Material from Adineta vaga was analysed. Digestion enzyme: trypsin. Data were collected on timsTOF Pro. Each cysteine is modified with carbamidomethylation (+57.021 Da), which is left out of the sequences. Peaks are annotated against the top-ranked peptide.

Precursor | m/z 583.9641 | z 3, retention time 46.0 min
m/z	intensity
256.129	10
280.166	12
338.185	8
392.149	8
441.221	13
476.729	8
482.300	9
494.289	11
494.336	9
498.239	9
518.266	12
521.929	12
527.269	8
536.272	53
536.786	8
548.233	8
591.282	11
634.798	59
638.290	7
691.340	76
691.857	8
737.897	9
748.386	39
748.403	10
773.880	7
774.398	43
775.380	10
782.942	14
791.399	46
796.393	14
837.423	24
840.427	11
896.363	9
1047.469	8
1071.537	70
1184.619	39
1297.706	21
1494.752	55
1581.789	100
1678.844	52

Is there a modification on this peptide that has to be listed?
None.

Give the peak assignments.
* 338.19 = y2
* 494.29 = y3
* 837.42 = y6
* 476.73 = y7++
* 591.28 = y9++
* 634.80 = y10++
* 691.34 = y11++
* 1494.75 = y12
* 1581.79 = y13
* 791.40 = y13++
* 1678.84 = y14
* 256.13 = b3
* 482.30 = b5

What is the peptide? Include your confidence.
APSILSTQDDIDRYR (firm, 99%)

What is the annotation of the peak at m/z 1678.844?
The peak at m/z 1678.844 belongs to y14, i.e. the last 14 residues (PSILSTQDDIDRYR), charge 1+.